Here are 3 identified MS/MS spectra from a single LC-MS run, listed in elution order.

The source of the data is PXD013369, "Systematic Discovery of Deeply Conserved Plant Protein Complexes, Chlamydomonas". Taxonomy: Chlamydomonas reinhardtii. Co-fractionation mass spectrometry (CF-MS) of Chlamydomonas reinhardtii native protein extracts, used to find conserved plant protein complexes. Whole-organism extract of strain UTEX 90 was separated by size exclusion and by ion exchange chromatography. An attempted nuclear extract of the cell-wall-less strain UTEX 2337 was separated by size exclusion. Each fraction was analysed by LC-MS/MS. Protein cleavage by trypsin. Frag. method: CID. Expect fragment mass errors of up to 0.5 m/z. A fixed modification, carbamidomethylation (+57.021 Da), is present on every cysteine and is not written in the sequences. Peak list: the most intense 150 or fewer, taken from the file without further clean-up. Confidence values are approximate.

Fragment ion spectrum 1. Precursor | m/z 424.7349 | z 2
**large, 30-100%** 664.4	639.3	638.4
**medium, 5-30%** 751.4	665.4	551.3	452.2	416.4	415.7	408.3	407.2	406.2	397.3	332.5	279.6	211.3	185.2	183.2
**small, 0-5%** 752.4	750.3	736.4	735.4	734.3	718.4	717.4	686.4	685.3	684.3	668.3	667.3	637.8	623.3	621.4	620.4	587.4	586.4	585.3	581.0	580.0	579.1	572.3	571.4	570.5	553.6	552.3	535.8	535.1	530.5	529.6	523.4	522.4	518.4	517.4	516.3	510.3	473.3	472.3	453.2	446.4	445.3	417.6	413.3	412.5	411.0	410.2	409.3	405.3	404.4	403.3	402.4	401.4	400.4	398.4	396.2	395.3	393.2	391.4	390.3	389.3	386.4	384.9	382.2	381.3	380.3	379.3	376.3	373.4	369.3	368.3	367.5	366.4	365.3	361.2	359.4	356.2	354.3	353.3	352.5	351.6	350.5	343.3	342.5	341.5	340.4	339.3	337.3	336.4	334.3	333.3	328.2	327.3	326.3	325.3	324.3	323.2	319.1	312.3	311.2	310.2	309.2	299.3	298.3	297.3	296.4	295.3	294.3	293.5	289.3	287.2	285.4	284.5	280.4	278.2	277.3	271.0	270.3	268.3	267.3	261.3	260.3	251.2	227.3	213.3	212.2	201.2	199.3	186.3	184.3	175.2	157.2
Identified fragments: y3+ +YNR = 452.2; y4+ +V = 551.3; y5+ +S = 638.4; y6+ +I = 751.4; b2+ +PI = 211.3; b3+ +S = 298.3; b4+ +V = 397.3; y1-H2O+ = 157.2; y5-NH3+ = 621.4; b4-H2O+ = 379.3; a2+ = 183.2; p-H2O++ = 415.7; b4+ isotope = 398.4; y3+ isotope = 453.2; y4+ isotope = 552.3; y5+ isotope = 639.3; y6+ isotope = 752.4
Match: PISVYNR, probability 99%
Modified residues: none; Mass error: +0.1 ppm; Termini: one end was not made by the enzyme

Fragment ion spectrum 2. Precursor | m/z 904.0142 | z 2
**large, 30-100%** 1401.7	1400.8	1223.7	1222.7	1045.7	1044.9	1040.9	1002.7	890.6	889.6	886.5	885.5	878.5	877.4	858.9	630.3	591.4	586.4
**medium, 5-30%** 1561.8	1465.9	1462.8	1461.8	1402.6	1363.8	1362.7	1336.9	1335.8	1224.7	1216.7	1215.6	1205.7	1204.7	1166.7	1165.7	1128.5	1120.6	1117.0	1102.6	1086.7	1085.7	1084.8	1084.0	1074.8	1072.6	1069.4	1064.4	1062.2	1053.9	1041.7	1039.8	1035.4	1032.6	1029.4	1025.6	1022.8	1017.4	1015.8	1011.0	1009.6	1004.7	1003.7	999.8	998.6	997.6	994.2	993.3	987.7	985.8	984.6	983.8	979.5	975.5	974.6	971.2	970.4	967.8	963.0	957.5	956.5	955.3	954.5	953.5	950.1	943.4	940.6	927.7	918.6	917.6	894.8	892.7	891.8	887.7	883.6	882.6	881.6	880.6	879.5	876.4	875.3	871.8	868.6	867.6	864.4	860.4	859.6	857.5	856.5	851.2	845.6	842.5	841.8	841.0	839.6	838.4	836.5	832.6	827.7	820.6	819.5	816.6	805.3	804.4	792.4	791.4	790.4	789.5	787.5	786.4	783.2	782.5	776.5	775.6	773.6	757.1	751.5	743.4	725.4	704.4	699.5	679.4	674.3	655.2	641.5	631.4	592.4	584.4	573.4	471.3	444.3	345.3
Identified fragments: y3+ +VAR = 345.3; y4+ +V = 444.3; y5+ +F = 591.4; y6+ +L = 704.4; y7+ +A = 775.6; y8+ +N = 889.6; y9+ +L = 1002.7; y10+ +Y = 1165.7; y11+ +G = 1222.7; y12+ +I = 1335.8; b4+ = 471.3; b5+ +I = 584.4; b6+ +G = 641.5; b7+ +Y = 804.4; b8+ +L = 917.6; b10+ +NA = 1102.6; b11+ +L = 1215.6; b12+ +F = 1362.7; b13+ +V = 1461.8; y5-H2O+ = 573.4; y11-NH3+ = 1205.7; b7-H2O+ = 786.4; p-H2O++ = 894.8; y5+ isotope = 592.4; b7+ isotope = 805.3; y8+ isotope = 890.6; b8+ isotope = 918.6; y9+ isotope = 1003.7; y10+ isotope = 1166.7; y11+ isotope = 1223.7; y12+ isotope = 1336.9; b12+ isotope = 1363.8; b13+ isotope = 1462.8
Match: EIVEIGYLNALFVVAR at M+1, probability 99%
Modified residues: none; Protein: ATP citrate synthase (CHLRE_02g088600v5, A0A2K3E135)

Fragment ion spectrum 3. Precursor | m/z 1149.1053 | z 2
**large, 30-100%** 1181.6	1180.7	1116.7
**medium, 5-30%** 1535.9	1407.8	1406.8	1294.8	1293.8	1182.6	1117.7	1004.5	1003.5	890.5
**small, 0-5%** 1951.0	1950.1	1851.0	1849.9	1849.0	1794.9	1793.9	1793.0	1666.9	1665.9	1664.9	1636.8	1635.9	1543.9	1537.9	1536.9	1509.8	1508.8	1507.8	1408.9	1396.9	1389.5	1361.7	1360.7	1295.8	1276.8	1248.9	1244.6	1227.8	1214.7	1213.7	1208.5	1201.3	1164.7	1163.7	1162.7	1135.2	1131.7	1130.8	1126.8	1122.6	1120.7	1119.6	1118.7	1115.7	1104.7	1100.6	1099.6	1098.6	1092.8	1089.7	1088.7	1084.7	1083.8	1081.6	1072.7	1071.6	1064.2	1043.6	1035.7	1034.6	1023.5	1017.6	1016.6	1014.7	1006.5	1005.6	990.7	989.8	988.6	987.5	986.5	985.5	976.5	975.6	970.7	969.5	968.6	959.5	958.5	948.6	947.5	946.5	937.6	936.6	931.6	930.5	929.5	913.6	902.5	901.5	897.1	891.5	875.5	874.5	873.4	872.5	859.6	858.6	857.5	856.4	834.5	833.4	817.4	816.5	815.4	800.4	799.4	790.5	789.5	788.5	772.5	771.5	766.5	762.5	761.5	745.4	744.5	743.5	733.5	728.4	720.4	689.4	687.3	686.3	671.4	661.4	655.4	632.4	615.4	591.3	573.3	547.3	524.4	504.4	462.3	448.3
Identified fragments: y7+ = 789.5; y8+ +F = 936.6; y9+ +F = 1083.8; y10+ +P = 1180.7; y11+ +I = 1293.8; y12+ +I = 1406.8; y13+ +E = 1535.9; y14+ +E = 1664.9; b7+ = 890.5; b8+ +I = 1003.5; b9+ +I = 1116.7; b11+ +PF = 1360.7; b12+ +F = 1507.8; b15+ +QNV = 1849.0; b8-H2O+ = 985.5; b9-H2O+ = 1098.6; b9-NH3+ = 1099.6; a8+ = 975.6; a9+ = 1088.7; y7+ isotope = 790.5; b7+ isotope = 891.5; y8+ isotope = 937.6; b8+ isotope = 1004.5; y9+ isotope = 1084.7; b9-NH3+ isotope = 1100.6; b9+ isotope = 1117.7; y10+ isotope = 1181.6; y11+ isotope = 1294.8; b11+ isotope = 1361.7; y12+ isotope = 1407.8; b12+ isotope = 1508.8; y13+ isotope = 1536.9; y14+ isotope = 1665.9; b15+ isotope = 1849.9
Match: GIFWQEEIIPFFQNVTLSK at M+1, probability 99%
Modified residues: none; Protein: UDP-arabinopyranose mutase (EZY11, A2PZC2)